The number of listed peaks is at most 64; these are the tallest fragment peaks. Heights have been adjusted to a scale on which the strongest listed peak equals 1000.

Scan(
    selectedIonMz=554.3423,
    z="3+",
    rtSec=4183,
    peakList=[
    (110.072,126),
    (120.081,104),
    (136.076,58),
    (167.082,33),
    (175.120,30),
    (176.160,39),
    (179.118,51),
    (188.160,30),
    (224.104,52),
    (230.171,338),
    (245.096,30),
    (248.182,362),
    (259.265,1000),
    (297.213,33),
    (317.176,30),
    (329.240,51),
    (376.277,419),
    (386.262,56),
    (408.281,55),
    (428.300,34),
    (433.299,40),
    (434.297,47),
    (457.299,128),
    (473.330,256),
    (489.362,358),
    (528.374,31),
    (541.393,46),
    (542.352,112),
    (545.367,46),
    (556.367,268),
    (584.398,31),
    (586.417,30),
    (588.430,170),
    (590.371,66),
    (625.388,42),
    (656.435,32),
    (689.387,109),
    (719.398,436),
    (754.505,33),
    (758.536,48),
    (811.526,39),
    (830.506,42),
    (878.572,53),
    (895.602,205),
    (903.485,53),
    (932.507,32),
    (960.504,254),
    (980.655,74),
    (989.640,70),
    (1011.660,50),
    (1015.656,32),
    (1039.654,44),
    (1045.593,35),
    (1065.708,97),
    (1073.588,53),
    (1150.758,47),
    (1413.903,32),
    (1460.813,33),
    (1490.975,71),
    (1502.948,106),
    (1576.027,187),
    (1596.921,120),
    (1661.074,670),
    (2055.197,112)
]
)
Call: (+229.16)-VGAVM(+31.99)PSGLVIK(+229.16) (prob. 0.90)
Calculated monoisotopic mass: 1659.9999 Da
Intensity explained: 35%
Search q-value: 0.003
Species: Bacillus subtilis
Neutral mass: 1660.005 Da
Peak identities: 376.277 is y1, 489.362 is y2, 588.430 is y3, 758.536 is y5, 329.240 is b1, 386.262 is b2, 457.299 is b3, 556.367 is b4, 719.398 is b5, 903.485 is b7, 960.504 is b8, 1073.588 is b9, 528.374 is a4, 932.507 is a8, 1045.593 is a9, 230.171 is whole tag

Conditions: Sample organism: Bacillus subtilis PY79. Sample details: strain: PY79; material: mature spores; extract: high pH reversed-phase peptide fraction; fraction: 7. For digestion, trypsin was used. Data were collected on Orbitrap Fusion.